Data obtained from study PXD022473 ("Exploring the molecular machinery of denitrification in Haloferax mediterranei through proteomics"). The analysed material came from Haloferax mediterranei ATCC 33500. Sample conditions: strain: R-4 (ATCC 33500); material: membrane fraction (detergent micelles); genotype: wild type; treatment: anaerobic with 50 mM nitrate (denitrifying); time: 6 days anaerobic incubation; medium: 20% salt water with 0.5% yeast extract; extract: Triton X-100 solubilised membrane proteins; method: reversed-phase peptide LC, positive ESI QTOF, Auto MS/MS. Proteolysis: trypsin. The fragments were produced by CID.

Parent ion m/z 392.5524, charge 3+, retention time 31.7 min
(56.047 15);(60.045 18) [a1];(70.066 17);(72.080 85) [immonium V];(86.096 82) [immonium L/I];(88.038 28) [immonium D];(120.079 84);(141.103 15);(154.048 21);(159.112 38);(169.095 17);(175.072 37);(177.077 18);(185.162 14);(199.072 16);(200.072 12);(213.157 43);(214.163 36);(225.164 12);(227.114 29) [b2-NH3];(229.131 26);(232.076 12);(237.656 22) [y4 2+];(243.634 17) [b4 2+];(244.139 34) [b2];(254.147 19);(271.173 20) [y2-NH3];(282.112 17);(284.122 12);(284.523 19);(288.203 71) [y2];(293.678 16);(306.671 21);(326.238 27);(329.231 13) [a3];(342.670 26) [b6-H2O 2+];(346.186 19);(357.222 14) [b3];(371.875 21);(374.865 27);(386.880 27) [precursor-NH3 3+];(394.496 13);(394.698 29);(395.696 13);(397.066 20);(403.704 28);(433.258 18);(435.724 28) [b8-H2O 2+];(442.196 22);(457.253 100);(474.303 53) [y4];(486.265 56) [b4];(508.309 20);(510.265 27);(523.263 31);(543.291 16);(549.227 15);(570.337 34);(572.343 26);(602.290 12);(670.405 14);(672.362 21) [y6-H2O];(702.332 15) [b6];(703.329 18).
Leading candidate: SRIETDSVLR - very likely, 95%
PTMs: none | Molecular formula: C48H86N16O18 | Mass error: +4.1 ppm | Matched intensity: 38% | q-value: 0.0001 | Organism: Haloferax mediterranei | Measured neutral mass: 1174.635 Da